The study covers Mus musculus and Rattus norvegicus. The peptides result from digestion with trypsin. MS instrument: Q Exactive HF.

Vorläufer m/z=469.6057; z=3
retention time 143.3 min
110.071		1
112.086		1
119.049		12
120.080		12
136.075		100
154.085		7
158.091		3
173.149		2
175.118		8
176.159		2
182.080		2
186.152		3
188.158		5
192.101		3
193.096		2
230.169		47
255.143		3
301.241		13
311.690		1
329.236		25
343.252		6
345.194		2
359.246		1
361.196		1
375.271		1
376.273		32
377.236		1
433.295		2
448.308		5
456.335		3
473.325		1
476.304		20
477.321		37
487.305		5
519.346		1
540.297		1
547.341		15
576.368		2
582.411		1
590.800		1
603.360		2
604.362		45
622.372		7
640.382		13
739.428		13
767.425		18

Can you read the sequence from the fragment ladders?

The precursor, m/z 469.6057 with charge state 3+, has neutral mass 1405.795 Da.

y ladder from the C-terminus, baseline water + proton = 19.018:
y1 376.273: +357.255 = K(+229.16)
y2 477.321: +101.048 = T
y3 640.382: +163.061 = Y
Final y -> MH+: 766.42 = a gap of unknown composition

For the b series, read from the N-terminus and start from a proton (1.007):
b1 329.236: +328.229 = V with the terminal +229.16
b2 476.304: +147.068 = F
b3 547.341: +71.037 = A
b4 604.362: +57.021 = G
b5 767.425: +163.063 = Y
Remainder from the last b ion to MH+ minus water: 621.37 = a gap of unknown composition

Peptide: [TMT6plex]-VFAGYYTK[TMT6plex] | calculated mass: 1405.801 Da.

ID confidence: 99%
Fragment matches: 136.075: imm. Y | 230.169: tag ion | 604.362: b4 | 477.321: y2 | 376.273: y1 | 329.236: b1 | 476.304: b2 | 767.425: b5 | 547.341: b3 | 301.241: a1 | 739.428: a5 | 640.382: y3 | 120.080: imm. F | 622.372: y3-H2O | 448.308: a2 | 576.368: a4 | 519.346: a3 | 359.246: y1-NH3 | 311.690: y3-H2O^2+